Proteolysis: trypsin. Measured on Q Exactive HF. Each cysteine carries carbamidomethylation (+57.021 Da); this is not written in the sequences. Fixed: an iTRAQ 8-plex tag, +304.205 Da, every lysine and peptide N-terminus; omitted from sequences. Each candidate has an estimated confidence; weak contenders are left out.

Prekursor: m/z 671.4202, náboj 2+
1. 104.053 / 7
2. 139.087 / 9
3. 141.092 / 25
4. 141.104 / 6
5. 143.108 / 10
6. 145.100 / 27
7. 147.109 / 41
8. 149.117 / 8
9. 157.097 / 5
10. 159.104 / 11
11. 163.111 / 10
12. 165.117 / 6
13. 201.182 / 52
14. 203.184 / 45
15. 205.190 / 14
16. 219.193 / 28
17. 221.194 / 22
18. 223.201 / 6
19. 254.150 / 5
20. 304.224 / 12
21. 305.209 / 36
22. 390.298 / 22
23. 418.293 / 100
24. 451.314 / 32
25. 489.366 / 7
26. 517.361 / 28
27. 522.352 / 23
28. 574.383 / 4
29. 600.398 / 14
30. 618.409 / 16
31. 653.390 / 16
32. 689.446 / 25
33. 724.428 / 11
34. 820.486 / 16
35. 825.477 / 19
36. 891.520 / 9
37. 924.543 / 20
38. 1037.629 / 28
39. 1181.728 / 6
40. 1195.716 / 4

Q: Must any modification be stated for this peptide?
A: No modifications to list.

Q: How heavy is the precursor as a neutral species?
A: 1340.826 Da, which is the difference m/z − 1.00728 multiplied by 2.

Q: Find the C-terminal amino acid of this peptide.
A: K (lysine).

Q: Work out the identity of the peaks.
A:
* 104.053 = immonium M
* 305.209 = cleaved tag
* 390.298 = a_1
* 418.293 = b_1
* 451.314 = y_1
* 489.366 = a_2
* 517.361 = b_2
* 522.352 = y_2
* 600.398 = b_3-H2O
* 618.409 = b_3
* 653.390 = y_3
* 689.446 = b_4
* 724.428 = y_4
* 820.486 = b_5
* 825.477 = y_5
* 891.520 = b_6
* 924.543 = y_6

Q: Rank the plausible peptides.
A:
* IVTAMAK (0.99)

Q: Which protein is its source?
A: Enoyl-CoA hydratase, mitochondrial (A0A8C2RBJ4), residues 275 to 281; number of other genes with the same peptide: 6.

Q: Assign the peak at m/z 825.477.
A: Ion y_5 is the peak at m/z 825.477: the last 5 residues (TAMAK), charge 1+.

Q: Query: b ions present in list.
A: b1, b2, b3, b4, b5 and b6.

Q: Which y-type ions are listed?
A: y1, y2, y3, y4, y5 and y6.